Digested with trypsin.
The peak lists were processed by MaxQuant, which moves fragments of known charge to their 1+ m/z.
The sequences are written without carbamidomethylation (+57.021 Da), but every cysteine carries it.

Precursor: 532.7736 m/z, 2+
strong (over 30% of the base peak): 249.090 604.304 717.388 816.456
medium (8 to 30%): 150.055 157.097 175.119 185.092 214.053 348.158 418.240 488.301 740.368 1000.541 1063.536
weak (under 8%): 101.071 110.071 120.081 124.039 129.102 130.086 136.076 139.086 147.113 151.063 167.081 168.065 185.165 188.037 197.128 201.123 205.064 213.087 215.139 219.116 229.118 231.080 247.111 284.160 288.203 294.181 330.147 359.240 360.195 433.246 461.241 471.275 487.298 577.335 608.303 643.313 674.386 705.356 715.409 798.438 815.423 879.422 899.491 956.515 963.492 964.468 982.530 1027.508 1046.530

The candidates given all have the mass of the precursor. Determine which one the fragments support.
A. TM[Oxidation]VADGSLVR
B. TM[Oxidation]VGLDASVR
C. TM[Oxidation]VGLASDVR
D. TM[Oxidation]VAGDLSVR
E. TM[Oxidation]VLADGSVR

TM[Oxidation]VLADGSVR, labeled E. Matched b and y ions: 6 for A, 6 for B, 6 for C, 6 for D and 9 for E.

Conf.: 0.99
Annotated peaks: y1 175.119, b2-CH4SO 185.092, int M[Oxidation]V-CO 219.116, b2-H2O 231.080, int M[Oxidation]V 247.111, b2 249.090, b3-CH4SO 284.160, b3-H2O 330.147, b3 348.158, int M[Oxidation]VL 360.195, y4 418.240, a4 433.246, b4 461.241, y6 604.304, y7 717.388, y8-H2O 798.438, y8 816.456, y9-CH4SO 899.491, y9 963.492